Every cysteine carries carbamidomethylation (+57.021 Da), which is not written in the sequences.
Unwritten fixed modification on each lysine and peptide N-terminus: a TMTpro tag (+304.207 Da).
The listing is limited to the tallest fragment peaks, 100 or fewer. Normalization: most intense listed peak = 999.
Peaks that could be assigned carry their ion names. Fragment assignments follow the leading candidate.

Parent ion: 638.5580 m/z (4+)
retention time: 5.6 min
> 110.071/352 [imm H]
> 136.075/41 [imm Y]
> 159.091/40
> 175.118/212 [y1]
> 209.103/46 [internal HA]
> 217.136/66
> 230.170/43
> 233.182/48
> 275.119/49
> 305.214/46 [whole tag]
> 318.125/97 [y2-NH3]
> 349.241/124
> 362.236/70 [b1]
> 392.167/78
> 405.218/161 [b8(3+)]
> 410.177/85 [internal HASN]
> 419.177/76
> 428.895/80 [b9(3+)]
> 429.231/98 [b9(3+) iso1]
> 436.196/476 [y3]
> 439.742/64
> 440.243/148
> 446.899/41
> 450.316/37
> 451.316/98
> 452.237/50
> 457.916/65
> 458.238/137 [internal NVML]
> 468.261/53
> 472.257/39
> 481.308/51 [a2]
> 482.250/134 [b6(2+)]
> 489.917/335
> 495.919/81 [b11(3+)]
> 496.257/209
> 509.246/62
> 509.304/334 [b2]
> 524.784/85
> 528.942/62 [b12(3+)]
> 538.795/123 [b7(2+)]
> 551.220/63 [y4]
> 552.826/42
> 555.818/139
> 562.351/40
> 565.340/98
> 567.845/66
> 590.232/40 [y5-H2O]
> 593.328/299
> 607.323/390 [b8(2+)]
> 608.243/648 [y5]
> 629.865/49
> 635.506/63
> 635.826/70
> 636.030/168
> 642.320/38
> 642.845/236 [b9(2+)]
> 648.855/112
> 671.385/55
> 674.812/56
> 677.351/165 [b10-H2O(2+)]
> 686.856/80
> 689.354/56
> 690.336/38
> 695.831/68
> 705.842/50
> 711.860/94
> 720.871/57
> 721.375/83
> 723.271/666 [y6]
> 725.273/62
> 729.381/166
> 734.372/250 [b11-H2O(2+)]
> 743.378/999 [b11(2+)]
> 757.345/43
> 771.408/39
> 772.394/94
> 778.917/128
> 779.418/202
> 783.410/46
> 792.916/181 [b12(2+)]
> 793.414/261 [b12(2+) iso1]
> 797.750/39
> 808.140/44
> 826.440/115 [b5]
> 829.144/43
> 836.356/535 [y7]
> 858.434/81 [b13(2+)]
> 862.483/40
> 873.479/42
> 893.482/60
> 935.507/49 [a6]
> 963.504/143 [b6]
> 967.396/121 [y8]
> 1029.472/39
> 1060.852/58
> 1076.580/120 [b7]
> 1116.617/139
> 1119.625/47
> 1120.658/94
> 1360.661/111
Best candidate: GFPYGHLHASNVMLDGDTCR
Confidence: very strong
Molecular formula: C104[13C]7H168N30[15N]2O33S2
Calculated monoisotopic mass: 2550.2069 Da
Error: -1.5 ppm
Explained intensity: 60%
Backbone bonds with an ion: 15 of 19
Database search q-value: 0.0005

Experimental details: Organism: Homo sapiens. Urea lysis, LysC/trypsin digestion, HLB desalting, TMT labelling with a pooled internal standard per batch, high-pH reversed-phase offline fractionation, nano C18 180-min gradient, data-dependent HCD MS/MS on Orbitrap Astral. enzyme=trypsin. Which instrument and fragmentation? Orbitrap Astral and HCD.